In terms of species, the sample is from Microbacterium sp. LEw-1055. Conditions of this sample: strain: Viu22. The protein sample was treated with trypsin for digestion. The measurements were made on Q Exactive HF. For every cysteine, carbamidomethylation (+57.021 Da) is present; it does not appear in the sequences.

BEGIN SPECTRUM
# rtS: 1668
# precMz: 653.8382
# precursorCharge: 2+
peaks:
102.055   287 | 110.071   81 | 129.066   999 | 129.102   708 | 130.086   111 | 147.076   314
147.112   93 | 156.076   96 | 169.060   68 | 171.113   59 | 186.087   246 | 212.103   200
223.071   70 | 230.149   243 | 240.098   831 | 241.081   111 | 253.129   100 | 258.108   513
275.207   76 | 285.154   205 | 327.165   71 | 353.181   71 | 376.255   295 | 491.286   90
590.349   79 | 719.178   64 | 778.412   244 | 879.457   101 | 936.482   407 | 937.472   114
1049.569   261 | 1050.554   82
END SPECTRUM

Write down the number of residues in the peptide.
It contains 12 residues.

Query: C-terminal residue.
K (lysine).

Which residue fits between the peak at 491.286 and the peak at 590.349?
Observed difference: 99.063. Matching residue: valine (V). Residue mass: 99.068.

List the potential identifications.
EQLGTGMVDTKK
Match confidence: confident

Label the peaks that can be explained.
102.055	a1
129.102	y1-H2O
130.086	y1-NH3
147.112	y1
171.113	int. LG
230.149	int. TK
240.098	b2-H2O
241.081	b2-NH3
258.108	b2
275.207	y2
353.181	b3-H2O
376.255	y3
491.286	y4
590.349	y5
778.412	y7
879.457	y8
936.482	y9
1049.569	y10